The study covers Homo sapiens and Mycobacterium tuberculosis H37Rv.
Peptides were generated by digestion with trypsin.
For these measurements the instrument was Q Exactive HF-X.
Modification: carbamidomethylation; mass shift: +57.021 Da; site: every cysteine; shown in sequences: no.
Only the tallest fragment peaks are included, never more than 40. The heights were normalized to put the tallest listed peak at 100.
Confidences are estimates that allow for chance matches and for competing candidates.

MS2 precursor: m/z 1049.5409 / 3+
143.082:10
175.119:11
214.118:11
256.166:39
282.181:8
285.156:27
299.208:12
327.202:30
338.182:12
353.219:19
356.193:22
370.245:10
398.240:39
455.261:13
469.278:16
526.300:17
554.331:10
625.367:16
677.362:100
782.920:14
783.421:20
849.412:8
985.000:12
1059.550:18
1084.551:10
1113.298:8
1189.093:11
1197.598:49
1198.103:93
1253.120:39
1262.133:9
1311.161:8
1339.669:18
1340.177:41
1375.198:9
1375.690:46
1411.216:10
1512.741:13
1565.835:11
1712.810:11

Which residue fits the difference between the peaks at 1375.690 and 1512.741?
Measured gap 137.051 versus residue mass 137.059: a match to histidine (H).

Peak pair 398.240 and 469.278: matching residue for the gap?
Spacing 71.038 -> alanine (A), residue mass 71.037.

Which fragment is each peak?
175.119 -> y1 +R, 338.182 -> y2 +Y, 677.362 -> y5 +PIE, 849.412 -> y7 +GD, 1059.550 -> y9 +PI, 1375.690 -> y13, 1512.741 -> y14 +H, 1712.810 -> y16 +EA, 1084.551 -> y21²⁺, 1197.598 -> y23²⁺ +PE, 1311.161 -> y25²⁺ +VQ, 1339.669 -> y26²⁺ +G, 1375.198 -> y27²⁺ +A, 143.082 -> b2 +AA, 256.166 -> b3 +L, 327.202 -> b4 +A, 398.240 -> b5 +A, 469.278 -> b6 +A, 526.300 -> b7 +G, 625.367 -> b8 +V, 1189.093 -> y23-NH3²⁺, 1253.120 -> y24-NH3²⁺, 985.000 -> b22-H2O²⁺, 299.208 -> a4, 370.245 -> a5, 214.118 -> internal AAA, 285.156 -> internal GVQ, 356.193 -> internal AGVQ, 1198.103 -> y23²⁺ iso1, 1340.177 -> y26²⁺ iso1

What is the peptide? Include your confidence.
1. AALAAAGVQPETVGVVEAHGTGTPIGDPIEYR | secure, 99%